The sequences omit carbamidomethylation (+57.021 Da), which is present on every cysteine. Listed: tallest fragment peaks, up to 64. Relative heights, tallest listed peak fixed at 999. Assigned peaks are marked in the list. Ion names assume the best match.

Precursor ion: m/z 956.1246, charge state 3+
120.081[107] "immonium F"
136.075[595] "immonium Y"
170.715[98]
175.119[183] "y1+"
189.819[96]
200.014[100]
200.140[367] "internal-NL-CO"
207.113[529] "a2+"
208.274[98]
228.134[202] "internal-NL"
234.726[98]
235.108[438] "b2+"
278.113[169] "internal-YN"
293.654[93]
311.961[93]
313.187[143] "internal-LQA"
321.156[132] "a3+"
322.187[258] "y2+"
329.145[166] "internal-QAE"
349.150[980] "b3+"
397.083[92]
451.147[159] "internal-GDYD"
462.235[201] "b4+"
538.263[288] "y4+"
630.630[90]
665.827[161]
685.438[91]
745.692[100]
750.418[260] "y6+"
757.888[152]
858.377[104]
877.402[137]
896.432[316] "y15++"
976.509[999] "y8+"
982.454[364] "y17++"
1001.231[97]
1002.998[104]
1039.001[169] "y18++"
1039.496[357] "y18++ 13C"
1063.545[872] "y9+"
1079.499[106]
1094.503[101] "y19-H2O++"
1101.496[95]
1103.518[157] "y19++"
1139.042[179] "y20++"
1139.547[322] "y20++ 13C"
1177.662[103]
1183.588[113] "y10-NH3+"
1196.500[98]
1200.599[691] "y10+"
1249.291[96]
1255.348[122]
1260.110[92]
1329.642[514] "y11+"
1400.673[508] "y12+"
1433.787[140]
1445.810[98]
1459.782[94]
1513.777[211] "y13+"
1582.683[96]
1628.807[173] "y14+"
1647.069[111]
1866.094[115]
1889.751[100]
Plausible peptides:
* AYNLQAELGDYDLAEHSPELVSEFR | secure, 99%
Calculated monoisotopic mass: 2865.3457 Da | Error: +2.2 ppm | Matched intensity: 77% | Backbone bonds with an ion: 19 of 24 | Taxon: Homo sapiens | Observed mass: 2865.352 Da

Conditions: Derived from Homo sapiens. Sample details: clinical group: histologically normal; time: fetal; material: ovary; extract: basic reversed-phase peptide fractionation; method: basic reversed-phase fractionation, LTQ Orbitrap Elite; fraction: 08. Peptides were fragmented with HCD.